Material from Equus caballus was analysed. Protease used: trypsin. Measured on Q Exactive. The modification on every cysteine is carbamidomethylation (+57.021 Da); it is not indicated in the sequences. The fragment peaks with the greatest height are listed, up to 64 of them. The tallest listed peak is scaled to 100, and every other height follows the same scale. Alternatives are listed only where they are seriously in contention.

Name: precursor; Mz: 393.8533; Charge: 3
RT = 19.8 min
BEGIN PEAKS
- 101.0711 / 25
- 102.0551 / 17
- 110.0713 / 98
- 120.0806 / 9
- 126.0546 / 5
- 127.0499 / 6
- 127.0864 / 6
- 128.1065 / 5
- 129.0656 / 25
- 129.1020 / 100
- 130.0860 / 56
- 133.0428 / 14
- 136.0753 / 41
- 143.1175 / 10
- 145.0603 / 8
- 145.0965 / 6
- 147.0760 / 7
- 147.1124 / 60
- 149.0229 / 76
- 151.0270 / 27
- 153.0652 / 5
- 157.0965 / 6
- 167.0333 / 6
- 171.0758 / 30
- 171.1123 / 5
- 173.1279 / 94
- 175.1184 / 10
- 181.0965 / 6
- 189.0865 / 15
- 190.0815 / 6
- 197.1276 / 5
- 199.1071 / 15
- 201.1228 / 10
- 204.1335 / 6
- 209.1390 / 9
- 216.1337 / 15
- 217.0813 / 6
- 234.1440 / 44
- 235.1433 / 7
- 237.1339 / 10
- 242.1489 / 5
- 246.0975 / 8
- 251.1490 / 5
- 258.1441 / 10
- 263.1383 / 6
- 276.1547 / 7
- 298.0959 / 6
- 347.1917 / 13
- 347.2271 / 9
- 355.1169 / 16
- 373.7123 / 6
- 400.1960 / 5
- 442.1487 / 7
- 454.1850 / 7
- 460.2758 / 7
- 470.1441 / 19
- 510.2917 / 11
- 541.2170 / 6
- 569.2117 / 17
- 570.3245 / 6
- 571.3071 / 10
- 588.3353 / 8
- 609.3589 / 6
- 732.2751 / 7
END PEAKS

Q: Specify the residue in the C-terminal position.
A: Lysine (K).

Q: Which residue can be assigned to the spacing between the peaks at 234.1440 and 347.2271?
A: Observed 113.0831, residue mass 113.0841, matched to leucine or isoleucine (L/I).

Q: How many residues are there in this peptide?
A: 10 residues.

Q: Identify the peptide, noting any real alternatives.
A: TDGCHVYLSK (confident, 99%)

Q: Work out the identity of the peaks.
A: immonium H (110.07), y1-H2O (129.10), y1-NH3 (130.09), immonium C(cam) (133.04), immonium Y (136.08), y1 (147.11), a2 (189.09), y2-H2O (216.13), b2 (217.08), y2 (234.14), y3 (347.23), internal GCH (355.12), y6 2+ (373.71), internal HVY (400.20), internal GCHV (454.19), internal DGCH (470.14), y4 (510.29), y5 (609.36)

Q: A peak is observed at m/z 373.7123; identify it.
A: Assignment for m/z 373.7123: y6 2+, i.e. the last 6 residues (HVYLSK), charge 2+.

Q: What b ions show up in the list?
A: b2.

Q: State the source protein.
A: Adenylyl cyclase-associated protein (A0A9L0R5P4), residues 430 to 439; it is shared, with other genes numbering 3.

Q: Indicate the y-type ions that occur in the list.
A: y1, y2, y3, y4, y5 and y6.